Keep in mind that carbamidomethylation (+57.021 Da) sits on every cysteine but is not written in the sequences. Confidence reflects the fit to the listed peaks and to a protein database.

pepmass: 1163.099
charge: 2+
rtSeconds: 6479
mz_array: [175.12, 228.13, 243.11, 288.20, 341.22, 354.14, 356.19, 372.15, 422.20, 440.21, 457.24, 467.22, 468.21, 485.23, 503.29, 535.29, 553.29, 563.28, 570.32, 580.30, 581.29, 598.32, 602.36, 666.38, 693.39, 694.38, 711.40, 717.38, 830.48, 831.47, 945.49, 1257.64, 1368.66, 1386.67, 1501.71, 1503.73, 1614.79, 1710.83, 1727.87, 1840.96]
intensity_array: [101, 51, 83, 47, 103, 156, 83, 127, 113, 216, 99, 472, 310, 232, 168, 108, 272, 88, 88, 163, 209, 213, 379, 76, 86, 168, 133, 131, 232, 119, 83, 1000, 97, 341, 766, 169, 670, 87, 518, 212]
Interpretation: EGANLIILDEPTNDLDVNTLR
Certainty: confident, 99%
Runners-up: none in contention
Formula: C99H165N27O37
Theoretical neutral mass: 2324.1860 Da
Intensity explained: 87%
Bond coverage: 14 of 20
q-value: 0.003
Observed mass: 2324.183 Da
Stretches of unproven order: E1-N4, P11-N13, N18-T19
Peak identities: 1257.64 (y11); 1501.71 (y13); 1614.79 (y14); 1727.87 (y15); 467.22 (b5-H2O); 602.36 (y5); 1386.67 (y12); 468.21 (b5-NH3); 485.23 (b5); 830.48 (y7); 598.32 (b6); 1840.96 (y16); 581.29 (b6-NH3); 503.29 (y4); 694.38 (b7-NH3); 580.30 (b6-H2O); 354.14 (b4-H2O); 711.40 (b7); 717.38 (y6); 372.15 (b4); 341.22 (int. NLI); 175.12 (y1); 457.24 (a5); 1368.66 (y12-H2O); 570.32 (a6); 1710.83 (y15-NH3); 693.39 (b7-H2O); 243.11 (int. GAN); 945.49 (y8); 356.19 (int. GANL); 228.13 (int. NL); 288.20 (y2)

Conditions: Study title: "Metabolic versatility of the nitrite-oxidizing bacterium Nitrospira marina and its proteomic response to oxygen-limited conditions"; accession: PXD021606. The sample under study is from Nitrospira marina Nb-295. Peptides were generated by digestion with trypsin. The instrument in this experiment was Q Exactive.